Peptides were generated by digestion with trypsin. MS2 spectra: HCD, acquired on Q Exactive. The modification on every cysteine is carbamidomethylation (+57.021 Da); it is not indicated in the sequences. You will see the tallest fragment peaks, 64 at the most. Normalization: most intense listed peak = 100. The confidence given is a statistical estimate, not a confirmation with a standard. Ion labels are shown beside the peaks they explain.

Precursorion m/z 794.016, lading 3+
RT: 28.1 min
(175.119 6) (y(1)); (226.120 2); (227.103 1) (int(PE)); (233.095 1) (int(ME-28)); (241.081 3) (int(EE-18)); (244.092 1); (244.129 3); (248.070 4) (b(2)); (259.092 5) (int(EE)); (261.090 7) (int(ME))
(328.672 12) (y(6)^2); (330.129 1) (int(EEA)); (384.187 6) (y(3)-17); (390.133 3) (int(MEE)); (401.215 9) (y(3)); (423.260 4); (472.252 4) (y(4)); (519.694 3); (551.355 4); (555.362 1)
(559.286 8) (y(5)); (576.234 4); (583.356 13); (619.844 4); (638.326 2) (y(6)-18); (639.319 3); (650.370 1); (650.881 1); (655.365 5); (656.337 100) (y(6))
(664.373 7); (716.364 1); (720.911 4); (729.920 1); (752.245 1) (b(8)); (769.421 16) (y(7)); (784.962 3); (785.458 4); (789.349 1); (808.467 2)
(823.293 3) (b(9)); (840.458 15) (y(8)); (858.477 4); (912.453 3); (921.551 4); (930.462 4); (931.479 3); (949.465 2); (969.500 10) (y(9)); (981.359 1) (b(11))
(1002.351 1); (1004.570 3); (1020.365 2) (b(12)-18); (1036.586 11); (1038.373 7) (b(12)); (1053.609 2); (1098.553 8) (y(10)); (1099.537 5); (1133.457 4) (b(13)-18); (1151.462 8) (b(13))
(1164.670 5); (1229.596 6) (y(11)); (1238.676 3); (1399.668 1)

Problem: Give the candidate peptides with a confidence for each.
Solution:
1. SCSSGSGEASAGLMEEALPSAPER (0.99)

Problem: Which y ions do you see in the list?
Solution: y1, y3, y4, y5, y6, y7, y8, y9, y10 and y11.

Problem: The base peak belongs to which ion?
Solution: What appears at m/z 656.337 is y(6), namely the last 6 residues (PSAPER), charge 1+.